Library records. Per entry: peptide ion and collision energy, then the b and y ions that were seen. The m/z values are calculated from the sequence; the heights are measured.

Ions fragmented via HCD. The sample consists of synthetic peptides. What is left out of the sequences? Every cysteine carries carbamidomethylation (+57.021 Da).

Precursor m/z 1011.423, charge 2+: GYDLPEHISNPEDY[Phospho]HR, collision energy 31
(175.119,28) y1
(221.092,6) b2
(312.178,6) y2
(336.119,61) b3
(555.208,32) y3
(670.234,8) y4
(674.278,46) y10^2
(787.325,98) y12^2
(812.357,36) b7
(843.867,60) y13^2
(896.330,73) y6
(901.381,7) y14^2
(925.441,32) b8
(1010.373,26) y7
(1012.473,9) b9
(1097.405,100) y8
(1126.516,23) b10
(1210.489,40) y9
(1347.548,9) y10
(1467.639,9) b13
(1573.643,30) y12

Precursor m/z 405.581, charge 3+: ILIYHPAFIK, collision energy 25
(147.113,21) y1
(227.175,53) b2
(260.197,7) y2
(288.181,14) y5^2
(340.259,2) b3
(356.711,70) y6^2
(407.265,6) y3
(438.242,60) y7^2
(478.302,8) y4
(494.784,99) y8^2
(551.326,79) y9^2
(575.355,100) y5
(712.414,35) y6
(875.477,30) y7
(955.540,5) b8
(988.561,2) y8

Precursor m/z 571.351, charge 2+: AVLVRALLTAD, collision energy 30
(134.045,29) y1
(171.113,46) b2
(205.082,82) y2
(284.197,17) b3
(306.130,31) y3
(362.247,7) b7^2
(383.265,3) b4
(419.214,11) y4
(469.313,8) b9^2
(504.832,2) b10^2
(539.366,10) b5
(610.404,12) b6
(723.488,64) b7
(759.436,17) y7
(836.572,100) b8
(858.504,26) y8
(937.619,70) b9
(971.588,64) y9
(1008.656,10) b10

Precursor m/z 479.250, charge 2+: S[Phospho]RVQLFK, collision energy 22
(147.113,100) y1
(294.181,66) y2
(324.107,7) b2
(332.663,10) b5^2
(395.750,61) y6^2
(407.265,25) y3
(535.324,7) y4
(551.234,29) b4
(634.392,13) y5
(664.318,79) b5
(811.386,84) b6

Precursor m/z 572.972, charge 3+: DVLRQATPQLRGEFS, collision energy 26
(106.050,20) y1
(215.103,14) b2
(253.118,12) y2
(306.677,3) b5^2
(342.195,12) b6^2
(392.719,29) b7^2
(441.246,1) b8^2
(467.243,100) y8^2
(484.288,4) b4
(505.275,2) b9^2
(517.767,4) y9^2
(595.283,8) y5
(612.346,4) b5
(639.867,5) b11^2
(683.383,21) b6
(695.365,5) y12^2
(708.367,14) y6
(732.900,44) b13^2
(751.907,26) y13^2
(784.431,49) b7
(806.434,45) b14^2
(836.426,7) y7
(933.479,56) y8
(1034.526,2) y9

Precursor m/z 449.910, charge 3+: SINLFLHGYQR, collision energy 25
(175.119,2) y1
(201.123,12) b2
(315.166,3) b3
(330.664,6) y5^2
(387.206,5) y6^2
(460.741,17) y7^2
(466.241,1) y3
(517.283,14) y8^2
(523.262,11) y4
(574.304,100) y9^2
(630.846,2) y10^2
(660.321,16) y5
(773.405,10) y6
(920.474,10) y7

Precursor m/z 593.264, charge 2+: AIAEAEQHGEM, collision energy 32
(150.058,14) y1
(185.128,93) b2
(256.166,27) b3
(336.122,1) y3
(385.208,6) b4
(401.163,5) y7^2
(456.245,1) b5
(473.181,44) y4
(501.203,2) y9^2
(601.240,11) y5
(730.282,15) y6
(801.320,50) y7
(850.405,1) b8
(907.427,1) b9
(930.362,29) y8
(1001.399,100) y9
(1036.469,4) b10